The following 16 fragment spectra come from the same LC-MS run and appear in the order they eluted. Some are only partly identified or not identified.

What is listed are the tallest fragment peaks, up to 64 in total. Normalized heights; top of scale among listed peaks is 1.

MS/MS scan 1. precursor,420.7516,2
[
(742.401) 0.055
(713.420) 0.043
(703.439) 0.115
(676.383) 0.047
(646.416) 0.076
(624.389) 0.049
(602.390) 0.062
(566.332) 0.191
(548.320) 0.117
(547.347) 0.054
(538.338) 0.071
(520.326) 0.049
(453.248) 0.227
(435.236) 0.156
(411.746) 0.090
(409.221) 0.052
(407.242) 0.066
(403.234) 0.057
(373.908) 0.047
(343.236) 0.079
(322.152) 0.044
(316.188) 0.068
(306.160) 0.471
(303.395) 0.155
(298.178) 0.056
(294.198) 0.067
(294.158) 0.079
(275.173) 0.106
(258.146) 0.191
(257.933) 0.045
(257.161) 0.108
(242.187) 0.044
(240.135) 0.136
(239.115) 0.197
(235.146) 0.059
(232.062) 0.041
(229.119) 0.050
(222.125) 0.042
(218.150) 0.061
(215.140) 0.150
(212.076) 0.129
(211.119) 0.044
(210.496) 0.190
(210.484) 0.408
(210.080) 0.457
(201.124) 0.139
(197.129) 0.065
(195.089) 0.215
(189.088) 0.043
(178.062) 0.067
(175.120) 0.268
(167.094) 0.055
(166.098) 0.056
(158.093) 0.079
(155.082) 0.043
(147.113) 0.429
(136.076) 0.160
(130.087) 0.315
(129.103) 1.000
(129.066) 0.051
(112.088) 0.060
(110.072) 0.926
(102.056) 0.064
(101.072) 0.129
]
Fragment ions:
  147.113 y1
  275.173 y2
  602.390 y5
  703.439 y6
  239.115 b2
  453.248 b4
  566.332 b5
  129.103 y1-H2O
  130.087 y1-NH3
  257.161 y2-H2O
  258.146 y2-NH3
  322.152 b3-H2O
  435.236 b4-H2O
  548.320 b5-H2O
  676.383 b6-H2O
  211.119 a2
  538.338 a5
  411.746 precursor-H2O++
  298.178 TTL-H2O internal
  316.188 TTL internal
  101.072 imm(Q)
  110.072 imm(H)
Peptide: HTTLIQK
Match probability: 99%
Elemental formula: C37H65N11O11
Precursor error: +2.5 ppm
Taxon: Drosophila melanogaster

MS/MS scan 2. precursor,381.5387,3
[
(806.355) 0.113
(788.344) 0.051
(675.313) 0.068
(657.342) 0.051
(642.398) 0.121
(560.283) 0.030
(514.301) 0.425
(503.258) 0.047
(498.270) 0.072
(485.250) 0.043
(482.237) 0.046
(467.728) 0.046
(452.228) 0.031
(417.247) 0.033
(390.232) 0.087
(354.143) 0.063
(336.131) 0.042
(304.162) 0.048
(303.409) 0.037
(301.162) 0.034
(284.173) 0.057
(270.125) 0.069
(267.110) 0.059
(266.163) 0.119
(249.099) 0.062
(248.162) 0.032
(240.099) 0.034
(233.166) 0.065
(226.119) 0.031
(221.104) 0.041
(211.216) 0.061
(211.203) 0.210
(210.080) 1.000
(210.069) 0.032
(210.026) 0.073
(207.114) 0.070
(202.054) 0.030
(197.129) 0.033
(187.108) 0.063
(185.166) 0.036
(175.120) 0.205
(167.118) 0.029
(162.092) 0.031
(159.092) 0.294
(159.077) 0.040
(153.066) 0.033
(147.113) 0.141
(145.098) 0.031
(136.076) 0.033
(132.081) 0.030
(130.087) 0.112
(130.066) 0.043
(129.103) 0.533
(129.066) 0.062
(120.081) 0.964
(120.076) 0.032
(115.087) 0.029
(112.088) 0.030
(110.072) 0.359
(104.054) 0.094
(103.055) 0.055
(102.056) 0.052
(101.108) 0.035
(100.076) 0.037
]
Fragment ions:
  175.120 y1
  304.162 y2
  417.247 y3
  514.301 y4
  642.398 y5
  390.232 y6++
  498.270 y8++
  207.114 a2
  336.131 SEH-H2O internal
  354.143 SEH internal
  482.237 SEHK internal
  101.108 imm(K)
  102.056 imm(E)
  110.072 imm(H)
  112.088 imm(R-NH3)
  120.081 imm(F)
Peptide: FSEHKPIER
Match probability: 99%
Elemental formula: C51H79N15O15
Precursor error: +5.5 ppm
Taxon: Drosophila melanogaster

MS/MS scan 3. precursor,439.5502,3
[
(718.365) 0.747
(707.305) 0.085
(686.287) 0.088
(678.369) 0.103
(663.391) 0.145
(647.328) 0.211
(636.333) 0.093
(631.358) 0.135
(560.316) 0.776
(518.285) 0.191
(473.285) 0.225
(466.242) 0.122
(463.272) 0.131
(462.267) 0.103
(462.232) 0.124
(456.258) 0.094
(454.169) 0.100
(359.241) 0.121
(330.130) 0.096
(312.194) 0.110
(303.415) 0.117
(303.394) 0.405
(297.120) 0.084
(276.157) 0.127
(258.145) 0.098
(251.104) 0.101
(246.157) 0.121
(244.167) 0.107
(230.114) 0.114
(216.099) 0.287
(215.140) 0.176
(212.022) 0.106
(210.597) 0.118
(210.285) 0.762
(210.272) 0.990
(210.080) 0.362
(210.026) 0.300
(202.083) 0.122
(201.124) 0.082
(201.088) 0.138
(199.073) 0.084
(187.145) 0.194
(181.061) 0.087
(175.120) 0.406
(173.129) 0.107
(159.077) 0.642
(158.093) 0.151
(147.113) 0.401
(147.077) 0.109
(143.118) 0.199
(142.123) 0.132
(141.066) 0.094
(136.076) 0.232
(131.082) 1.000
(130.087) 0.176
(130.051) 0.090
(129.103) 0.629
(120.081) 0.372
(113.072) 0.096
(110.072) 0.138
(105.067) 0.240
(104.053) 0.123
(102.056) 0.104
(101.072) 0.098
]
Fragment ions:
  175.120 y1
  246.157 y2
  359.241 y3
  473.285 y4
  560.316 y5
  631.358 y6
  216.099 b2
  686.287 b8
  158.093 y1-NH3
  456.258 y4-NH3
  199.073 b2-NH3
  101.072 imm(Q)
Peptide: SQGGGANNASNLAR
Match probability: 99%
Elemental formula: C50H85N21O21
Precursor error: +4.5 ppm
Taxon: Drosophila melanogaster

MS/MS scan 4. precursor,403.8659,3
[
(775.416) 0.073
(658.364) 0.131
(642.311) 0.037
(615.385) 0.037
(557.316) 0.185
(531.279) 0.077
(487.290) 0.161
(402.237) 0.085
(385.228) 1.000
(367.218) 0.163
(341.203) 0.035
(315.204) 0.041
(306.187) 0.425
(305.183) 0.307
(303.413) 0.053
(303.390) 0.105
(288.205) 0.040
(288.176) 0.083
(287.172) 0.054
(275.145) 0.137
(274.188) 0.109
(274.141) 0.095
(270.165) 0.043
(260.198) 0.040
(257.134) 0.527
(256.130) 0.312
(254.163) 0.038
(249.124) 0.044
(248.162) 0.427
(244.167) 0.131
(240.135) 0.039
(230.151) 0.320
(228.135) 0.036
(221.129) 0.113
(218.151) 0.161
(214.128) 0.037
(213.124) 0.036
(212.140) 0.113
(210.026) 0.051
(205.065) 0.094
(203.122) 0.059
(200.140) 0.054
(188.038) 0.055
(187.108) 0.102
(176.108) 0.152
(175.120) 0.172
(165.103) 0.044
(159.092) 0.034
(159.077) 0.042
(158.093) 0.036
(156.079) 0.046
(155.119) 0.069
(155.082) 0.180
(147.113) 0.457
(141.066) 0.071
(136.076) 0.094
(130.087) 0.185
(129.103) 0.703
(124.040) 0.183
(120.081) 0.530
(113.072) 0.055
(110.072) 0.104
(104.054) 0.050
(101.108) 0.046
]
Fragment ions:
  147.113 y1
  487.290 y5
  615.385 y6
  775.416 y7
  205.065 b2
  129.103 y1-H2O
  130.087 y1-NH3
  315.204 y3-H2O
  187.108 y4-NH3++
  141.066 b2-CH4SO
  240.135 b3-CH4SO
  101.108 imm(K)
  104.054 imm(M)
Peptide: GM(ox)VMC(cam)KPGSVK
Match probability: 85%
Elemental formula: C49H88N14O15S3
Precursor error: +3.5 ppm

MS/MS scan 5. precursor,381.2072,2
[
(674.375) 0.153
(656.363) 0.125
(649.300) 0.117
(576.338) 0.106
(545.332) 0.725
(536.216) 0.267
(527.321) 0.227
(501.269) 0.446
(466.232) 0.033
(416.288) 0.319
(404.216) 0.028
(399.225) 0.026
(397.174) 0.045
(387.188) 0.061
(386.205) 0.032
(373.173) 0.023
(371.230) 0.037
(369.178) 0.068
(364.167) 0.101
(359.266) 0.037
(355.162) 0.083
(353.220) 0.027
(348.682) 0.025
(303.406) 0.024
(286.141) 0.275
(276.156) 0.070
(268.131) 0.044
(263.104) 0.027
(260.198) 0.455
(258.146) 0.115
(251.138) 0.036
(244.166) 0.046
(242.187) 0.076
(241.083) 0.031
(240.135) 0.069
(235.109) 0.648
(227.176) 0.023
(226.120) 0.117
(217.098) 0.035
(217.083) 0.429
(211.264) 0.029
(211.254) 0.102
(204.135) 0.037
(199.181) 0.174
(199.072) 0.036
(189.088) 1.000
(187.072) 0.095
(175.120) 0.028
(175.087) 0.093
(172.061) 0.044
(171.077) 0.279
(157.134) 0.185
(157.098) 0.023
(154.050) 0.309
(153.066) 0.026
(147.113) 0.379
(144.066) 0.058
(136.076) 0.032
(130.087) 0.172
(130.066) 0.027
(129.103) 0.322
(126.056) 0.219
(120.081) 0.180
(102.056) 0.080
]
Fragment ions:
  147.113 y1
  260.198 y2
  359.266 y3
  416.288 y4
  545.332 y5
  674.375 y6
  217.083 b2
  129.103 y1-H2O
  130.087 y1-NH3
  242.187 y2-H2O
  527.321 y5-H2O
  656.363 y6-H2O
  199.072 b2-H2O
  189.088 a2
  157.098 GV internal
  187.072 EG internal
  268.131 EGV-H2O internal
  286.141 EGV internal
  399.225 EGVL internal
  102.056 imm(E)
Peptide: SEEGVLK
Match probability: 99%
Elemental formula: C32H56N8O13
Precursor error: +4.1 ppm

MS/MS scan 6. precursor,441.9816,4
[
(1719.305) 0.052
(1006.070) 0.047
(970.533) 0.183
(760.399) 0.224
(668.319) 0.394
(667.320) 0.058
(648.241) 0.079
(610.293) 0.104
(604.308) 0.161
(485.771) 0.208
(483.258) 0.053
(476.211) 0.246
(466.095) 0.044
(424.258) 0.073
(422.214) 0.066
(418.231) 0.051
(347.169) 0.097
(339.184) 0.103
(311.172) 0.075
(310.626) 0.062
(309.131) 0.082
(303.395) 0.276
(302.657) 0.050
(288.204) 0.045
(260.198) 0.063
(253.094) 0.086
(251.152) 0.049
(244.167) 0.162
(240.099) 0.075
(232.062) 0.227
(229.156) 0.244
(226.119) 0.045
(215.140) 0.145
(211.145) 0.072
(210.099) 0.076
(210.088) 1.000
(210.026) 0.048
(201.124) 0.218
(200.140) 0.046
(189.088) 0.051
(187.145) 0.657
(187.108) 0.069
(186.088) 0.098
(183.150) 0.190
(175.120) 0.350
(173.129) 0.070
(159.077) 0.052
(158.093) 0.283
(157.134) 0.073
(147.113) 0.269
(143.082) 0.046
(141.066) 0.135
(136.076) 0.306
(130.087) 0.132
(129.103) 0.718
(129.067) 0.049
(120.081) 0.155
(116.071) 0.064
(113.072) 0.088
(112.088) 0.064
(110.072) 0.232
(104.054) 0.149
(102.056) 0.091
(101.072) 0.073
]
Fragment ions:
  175.120 y1
  347.169 y3
  476.211 y4
  604.308 y5
  302.657 y5++
  760.399 y7
  970.533 y9
  485.771 y9++
  186.088 b2
  158.093 a2
  309.131 GNH internal
  422.214 GNHI internal
  102.056 imm(E)
  110.072 imm(H)
  112.088 imm(R-NH3)
Peptide: NASTGNHIPIGVKEGDR
Match probability: 90%
Elemental formula: C73H121N25O26
Precursor error: +3.3 ppm
Taxon: Drosophila melanogaster

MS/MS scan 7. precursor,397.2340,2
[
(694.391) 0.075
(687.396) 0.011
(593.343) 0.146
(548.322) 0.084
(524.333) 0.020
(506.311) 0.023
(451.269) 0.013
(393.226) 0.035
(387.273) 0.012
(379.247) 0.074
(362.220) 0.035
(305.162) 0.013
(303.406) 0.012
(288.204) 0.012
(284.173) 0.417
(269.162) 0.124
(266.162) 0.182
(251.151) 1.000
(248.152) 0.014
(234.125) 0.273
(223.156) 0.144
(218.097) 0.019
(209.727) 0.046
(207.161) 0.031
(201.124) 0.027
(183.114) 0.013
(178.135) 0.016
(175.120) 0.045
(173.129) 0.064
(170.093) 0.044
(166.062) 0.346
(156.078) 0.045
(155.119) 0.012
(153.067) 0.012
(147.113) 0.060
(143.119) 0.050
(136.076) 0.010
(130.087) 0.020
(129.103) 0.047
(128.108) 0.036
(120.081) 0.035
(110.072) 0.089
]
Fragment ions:
  175.120 y1
  393.226 y3
  506.311 y4
  593.343 y5
  694.391 y6
  201.124 b2
  305.162 y2-NH3
  183.114 b2-H2O
  173.129 a2
  120.081 imm(F)
Peptide: VTSLAFR
Match probability: 90%
Elemental formula: C36H60N10O10
Precursor error: +5.1 ppm
Taxon: Drosophila melanogaster

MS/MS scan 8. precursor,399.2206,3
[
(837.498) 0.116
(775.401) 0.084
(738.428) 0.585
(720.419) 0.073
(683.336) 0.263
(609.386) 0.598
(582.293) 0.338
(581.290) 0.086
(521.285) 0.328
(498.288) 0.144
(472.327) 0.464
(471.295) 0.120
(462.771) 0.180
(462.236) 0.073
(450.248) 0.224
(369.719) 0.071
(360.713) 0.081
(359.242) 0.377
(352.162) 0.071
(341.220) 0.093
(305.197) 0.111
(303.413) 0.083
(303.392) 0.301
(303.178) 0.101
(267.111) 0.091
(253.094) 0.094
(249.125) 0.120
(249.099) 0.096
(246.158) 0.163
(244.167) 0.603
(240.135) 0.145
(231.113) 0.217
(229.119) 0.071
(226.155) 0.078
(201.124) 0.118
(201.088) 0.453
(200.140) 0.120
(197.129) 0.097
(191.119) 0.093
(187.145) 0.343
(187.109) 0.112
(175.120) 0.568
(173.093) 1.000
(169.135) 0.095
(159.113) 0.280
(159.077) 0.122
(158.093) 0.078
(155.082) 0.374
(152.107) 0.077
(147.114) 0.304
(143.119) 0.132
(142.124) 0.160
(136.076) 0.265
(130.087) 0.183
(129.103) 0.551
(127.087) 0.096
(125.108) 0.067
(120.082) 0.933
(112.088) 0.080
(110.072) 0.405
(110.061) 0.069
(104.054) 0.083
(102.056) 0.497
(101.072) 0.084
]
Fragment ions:
  175.120 y1
  246.158 y2
  359.242 y3
  472.327 y4
  609.386 y5
  305.197 y5++
  738.428 y6
  369.719 y6++
  837.498 y7
  462.771 y8++
  498.288 y9++
  201.088 b2
  158.093 y1-NH3
  720.419 y6-H2O
  360.713 y6-H2O++
  173.093 a2
  102.056 imm(E)
  110.072 imm(H)
  112.088 imm(R-NH3)
Peptide: AEASVEHILAR
Match probability: 99%
Elemental formula: C51H86N16O17
Precursor error: +3.6 ppm
Taxon: Drosophila melanogaster

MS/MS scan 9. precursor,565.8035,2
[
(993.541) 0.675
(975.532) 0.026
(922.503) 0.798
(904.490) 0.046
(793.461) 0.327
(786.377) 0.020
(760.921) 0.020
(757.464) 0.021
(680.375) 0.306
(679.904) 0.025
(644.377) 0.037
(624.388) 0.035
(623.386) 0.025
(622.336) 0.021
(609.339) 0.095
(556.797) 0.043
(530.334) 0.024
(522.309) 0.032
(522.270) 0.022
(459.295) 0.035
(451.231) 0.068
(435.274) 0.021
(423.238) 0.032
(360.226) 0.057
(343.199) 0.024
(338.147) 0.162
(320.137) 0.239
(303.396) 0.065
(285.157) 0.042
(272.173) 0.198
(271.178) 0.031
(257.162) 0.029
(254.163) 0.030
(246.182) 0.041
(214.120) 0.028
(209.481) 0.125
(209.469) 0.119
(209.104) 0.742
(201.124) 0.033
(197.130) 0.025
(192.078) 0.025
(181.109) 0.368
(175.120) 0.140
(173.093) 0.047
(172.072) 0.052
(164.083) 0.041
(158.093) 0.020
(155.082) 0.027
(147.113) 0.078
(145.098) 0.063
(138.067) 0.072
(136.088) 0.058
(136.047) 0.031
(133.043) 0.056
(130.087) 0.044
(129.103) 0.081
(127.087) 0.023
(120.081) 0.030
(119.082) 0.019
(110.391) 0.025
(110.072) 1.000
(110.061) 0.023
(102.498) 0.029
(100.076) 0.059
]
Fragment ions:
  175.120 y1
  435.274 y3
  522.309 y4
  609.339 y5
  680.375 y6
  793.461 y7
  922.503 y8
  993.541 y9
  209.104 b2
  338.147 b3
  451.231 b4
  522.270 b5
  158.093 y1-NH3
  271.178 y2-NH3
  904.490 y8-H2O
  975.532 y9-H2O
  320.137 b3-H2O
  181.109 a2
  423.238 a4
  556.797 precursor-H2O++
  110.072 imm(H)
  120.081 imm(F)
Peptide: HAEIASSFIR
Match probability: 99%
Elemental formula: C50H79N15O15
Precursor error: +3.9 ppm
Taxon: Drosophila melanogaster

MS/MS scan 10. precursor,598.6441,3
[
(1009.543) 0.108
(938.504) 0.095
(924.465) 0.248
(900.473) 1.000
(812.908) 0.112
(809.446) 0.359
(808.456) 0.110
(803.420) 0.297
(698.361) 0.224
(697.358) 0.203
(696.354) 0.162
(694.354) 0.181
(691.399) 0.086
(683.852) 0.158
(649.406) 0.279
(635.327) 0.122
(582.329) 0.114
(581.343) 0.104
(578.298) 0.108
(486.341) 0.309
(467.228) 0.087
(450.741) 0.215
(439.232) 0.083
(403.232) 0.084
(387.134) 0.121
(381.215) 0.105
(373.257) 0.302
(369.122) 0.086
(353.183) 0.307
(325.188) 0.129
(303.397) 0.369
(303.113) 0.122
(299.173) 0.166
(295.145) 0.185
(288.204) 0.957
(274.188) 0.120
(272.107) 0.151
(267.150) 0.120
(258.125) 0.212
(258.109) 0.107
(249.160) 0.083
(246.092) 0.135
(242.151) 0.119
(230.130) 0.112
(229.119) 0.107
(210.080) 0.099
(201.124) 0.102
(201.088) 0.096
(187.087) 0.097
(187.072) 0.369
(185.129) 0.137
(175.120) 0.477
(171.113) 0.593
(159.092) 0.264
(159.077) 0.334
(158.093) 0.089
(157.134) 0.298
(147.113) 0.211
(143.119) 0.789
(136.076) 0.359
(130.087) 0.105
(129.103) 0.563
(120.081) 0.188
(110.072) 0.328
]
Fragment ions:
  175.120 y1
  635.327 y5
  803.420 y7
  900.473 y8
  450.741 y8++
  683.852 y12++
  171.113 b2
  242.151 b3
  158.093 y1-NH3
  143.119 a2
  467.228 LESH internal
  110.072 imm(H)
  159.092 imm(W)
Peptide: AVAWLESHPPAPEHPR
Match probability: 90%
Elemental formula: C82H120N24O22
Precursor error: +5.3 ppm

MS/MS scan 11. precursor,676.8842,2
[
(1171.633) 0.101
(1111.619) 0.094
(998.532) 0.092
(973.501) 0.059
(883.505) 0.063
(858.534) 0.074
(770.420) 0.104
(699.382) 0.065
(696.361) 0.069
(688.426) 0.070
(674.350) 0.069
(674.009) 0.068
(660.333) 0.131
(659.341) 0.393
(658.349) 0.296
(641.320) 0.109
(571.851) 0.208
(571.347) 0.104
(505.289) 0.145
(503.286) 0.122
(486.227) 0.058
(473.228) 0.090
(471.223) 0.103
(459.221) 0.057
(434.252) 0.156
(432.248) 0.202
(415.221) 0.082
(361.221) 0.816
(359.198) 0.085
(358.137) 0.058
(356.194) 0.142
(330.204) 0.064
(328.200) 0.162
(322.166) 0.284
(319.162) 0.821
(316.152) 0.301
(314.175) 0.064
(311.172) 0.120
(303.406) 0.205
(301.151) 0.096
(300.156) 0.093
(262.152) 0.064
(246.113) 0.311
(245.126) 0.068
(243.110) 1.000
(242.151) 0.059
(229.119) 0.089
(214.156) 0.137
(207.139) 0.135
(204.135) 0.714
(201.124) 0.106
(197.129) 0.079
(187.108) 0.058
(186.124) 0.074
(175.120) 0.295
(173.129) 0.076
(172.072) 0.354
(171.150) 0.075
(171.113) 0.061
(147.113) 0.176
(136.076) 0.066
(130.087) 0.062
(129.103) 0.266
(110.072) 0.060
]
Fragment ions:
  147.113 y1
  699.382 y6
  770.420 y7
  883.505 y8
  998.532 y9
  1111.619 y10
  242.151 b2
  129.103 y1-H2O
  130.087 y1-NH3
  214.156 a2
  110.072 imm(H)
Peptide: QILDLATSHVQK
Match probability: 90%
Elemental formula: C59H101N17O19
Precursor error: +5.8 ppm
Taxon: Drosophila melanogaster

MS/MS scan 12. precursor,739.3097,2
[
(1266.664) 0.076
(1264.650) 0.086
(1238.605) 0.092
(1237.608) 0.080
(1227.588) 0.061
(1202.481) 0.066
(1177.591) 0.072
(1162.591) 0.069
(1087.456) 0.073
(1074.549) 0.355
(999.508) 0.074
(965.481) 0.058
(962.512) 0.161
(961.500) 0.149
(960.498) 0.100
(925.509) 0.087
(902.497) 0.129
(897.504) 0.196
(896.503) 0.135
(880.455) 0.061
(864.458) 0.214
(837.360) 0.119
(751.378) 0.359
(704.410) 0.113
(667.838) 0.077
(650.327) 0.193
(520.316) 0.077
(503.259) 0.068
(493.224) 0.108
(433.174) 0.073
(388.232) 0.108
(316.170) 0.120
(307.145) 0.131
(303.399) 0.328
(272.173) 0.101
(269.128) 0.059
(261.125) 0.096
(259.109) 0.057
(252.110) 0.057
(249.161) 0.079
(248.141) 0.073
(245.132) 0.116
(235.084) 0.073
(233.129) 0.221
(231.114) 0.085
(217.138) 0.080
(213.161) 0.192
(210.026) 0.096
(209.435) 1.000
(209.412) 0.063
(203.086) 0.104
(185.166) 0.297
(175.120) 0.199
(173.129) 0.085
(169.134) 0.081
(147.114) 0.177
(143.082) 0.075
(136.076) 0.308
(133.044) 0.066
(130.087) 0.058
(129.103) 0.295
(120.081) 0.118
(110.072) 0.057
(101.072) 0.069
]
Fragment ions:
  147.114 y1
  307.145 y2
  493.224 y3
  837.360 y6
  1087.456 y8
  1202.481 y9
  129.103 y1-H2O
  130.087 y1-NH3
  259.109 b2-NH3
  101.072 a1
  248.141 a2
  120.081 imm(F)
  133.044 imm(C(cam))
  136.076 imm(Y)
Peptide: QFDSYNTEWC(cam)K
Match probability: 99%
Elemental formula: C65H88N16O22S
Precursor error: +4.6 ppm

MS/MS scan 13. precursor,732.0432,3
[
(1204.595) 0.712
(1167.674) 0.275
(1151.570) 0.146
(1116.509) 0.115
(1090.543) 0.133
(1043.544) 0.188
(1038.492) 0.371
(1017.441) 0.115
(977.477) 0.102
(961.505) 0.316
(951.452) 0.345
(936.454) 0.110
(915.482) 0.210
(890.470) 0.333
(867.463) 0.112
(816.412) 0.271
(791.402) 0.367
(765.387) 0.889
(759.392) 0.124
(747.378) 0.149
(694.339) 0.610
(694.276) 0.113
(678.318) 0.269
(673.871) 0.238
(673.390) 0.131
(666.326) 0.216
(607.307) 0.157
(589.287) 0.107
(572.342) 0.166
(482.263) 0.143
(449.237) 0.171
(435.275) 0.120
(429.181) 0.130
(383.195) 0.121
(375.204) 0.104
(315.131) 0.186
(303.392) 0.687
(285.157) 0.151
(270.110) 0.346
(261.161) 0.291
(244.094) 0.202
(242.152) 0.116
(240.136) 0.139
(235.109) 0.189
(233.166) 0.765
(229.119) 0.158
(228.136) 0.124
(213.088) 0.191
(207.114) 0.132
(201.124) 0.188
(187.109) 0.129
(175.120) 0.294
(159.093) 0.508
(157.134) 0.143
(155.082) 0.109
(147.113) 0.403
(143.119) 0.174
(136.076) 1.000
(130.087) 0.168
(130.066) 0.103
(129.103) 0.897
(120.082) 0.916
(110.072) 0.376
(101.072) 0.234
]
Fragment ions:
  147.113 y1
  449.237 y4
  607.307 y6
  694.339 y7
  383.195 y8++
  951.452 y9
  1038.492 y10
  1151.570 y11
  759.392 b7
  816.412 b8
  915.482 b9
  1043.544 b10
  129.103 y1-H2O
  130.087 y1-NH3
  285.157 GVQ internal
  101.072 imm(Q)
  159.093 imm(W)
Peptide: TSDKLDVGVQLSWASGTSNTK
Match probability: 99%
Elemental formula: C93H152N26O35
Precursor error: +7.5 ppm
Taxon: Drosophila melanogaster

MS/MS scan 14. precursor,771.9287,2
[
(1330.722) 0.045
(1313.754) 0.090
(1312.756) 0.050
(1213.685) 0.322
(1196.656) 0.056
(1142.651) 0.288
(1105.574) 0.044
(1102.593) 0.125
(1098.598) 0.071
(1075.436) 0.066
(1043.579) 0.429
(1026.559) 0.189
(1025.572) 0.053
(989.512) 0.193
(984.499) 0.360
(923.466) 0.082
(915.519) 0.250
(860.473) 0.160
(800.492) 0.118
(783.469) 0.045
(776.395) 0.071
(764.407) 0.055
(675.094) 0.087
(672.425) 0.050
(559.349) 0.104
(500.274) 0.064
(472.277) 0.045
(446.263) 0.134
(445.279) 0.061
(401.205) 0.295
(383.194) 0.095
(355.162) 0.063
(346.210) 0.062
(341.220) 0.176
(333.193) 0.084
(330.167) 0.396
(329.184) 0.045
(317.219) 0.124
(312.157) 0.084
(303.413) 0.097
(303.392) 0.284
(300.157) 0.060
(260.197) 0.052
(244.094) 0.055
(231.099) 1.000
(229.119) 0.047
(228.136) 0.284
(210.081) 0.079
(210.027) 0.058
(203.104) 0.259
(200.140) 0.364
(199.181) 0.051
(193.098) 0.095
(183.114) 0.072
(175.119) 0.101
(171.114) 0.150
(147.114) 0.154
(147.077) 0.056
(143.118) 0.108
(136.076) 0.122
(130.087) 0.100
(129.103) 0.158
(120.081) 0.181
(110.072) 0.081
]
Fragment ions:
  147.114 y1
  346.210 y3
  445.279 y4
  1142.651 y10
  1213.685 y11
  1312.756 y12
  231.099 b2
  330.167 b3
  401.205 b4
  129.103 y1-H2O
  130.087 y1-NH3
  200.140 y2-H2O
  329.184 y3-NH3
  1196.656 y11-NH3
  312.157 b3-H2O
  383.194 b4-H2O
  203.104 a2
  300.157 EVA internal
Peptide: TEVALQQEKAVQAK
Match probability: 90%
Elemental formula: C66H115N19O23
Precursor error: +1.0 ppm
Taxon: Drosophila melanogaster

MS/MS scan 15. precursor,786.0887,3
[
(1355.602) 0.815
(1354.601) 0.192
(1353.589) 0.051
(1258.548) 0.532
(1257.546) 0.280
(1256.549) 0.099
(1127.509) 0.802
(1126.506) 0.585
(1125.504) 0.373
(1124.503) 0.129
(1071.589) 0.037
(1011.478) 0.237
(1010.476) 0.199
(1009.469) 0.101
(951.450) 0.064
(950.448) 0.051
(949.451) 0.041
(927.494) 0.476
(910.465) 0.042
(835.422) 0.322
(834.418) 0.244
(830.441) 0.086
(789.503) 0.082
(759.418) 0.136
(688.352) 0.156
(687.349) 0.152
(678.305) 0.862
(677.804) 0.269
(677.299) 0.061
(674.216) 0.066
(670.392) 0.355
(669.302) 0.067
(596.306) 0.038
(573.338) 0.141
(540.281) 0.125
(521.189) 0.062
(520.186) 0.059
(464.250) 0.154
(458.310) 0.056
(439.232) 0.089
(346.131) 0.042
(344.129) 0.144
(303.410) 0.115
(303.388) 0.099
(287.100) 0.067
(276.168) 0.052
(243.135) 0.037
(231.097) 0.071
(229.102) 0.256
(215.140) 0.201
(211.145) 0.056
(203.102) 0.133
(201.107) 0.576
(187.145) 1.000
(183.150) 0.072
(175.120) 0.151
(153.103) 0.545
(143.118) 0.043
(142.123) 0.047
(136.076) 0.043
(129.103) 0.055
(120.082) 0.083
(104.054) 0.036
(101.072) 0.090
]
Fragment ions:
  175.120 y1
  830.441 y7
  927.494 y8
  464.250 y8++
  287.100 b3
  596.306 b6-H2O
  910.465 b10-H2O
  101.072 imm(Q)
Peptide: DGNLTLGTGVVTSTLPPLTESQR
Match probability: 60%

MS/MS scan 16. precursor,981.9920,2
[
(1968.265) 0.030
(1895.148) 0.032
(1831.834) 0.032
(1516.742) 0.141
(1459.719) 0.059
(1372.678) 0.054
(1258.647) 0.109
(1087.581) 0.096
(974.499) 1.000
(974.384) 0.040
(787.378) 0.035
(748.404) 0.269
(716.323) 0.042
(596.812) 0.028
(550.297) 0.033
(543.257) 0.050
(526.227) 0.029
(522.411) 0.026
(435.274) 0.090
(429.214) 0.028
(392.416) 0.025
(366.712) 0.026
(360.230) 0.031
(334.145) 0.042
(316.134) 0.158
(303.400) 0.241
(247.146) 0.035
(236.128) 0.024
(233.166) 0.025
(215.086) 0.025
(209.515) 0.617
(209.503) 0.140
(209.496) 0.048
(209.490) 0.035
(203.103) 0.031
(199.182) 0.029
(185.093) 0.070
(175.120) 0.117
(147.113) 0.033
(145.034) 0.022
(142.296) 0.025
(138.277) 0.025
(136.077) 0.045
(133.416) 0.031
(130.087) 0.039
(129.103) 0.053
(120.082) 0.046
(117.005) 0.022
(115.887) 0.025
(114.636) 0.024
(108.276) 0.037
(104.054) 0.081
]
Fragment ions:
  175.120 y1
  435.274 y3
  550.297 y4
  748.404 y6
  974.499 y8
  1087.581 y9
  1258.647 y11
  1372.678 y12
  1459.719 y13
  1516.742 y14
  203.103 b2
  334.145 b3
  185.093 b2-H2O
  316.134 b3-H2O
  429.214 b4-H2O
  104.054 imm(M)
  120.082 imm(F)
Peptide: TTMLGSNGNIPEPTDLFR
Match probability: 99%
Elemental formula: C84H135N23O29S
Precursor error: +9.0 ppm
Taxon: Drosophila melanogaster

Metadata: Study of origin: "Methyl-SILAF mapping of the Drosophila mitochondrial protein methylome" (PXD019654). The sample was obtained from Drosophila melanogaster. Digested with trypsin. The peptide ions were fragmented by HCD.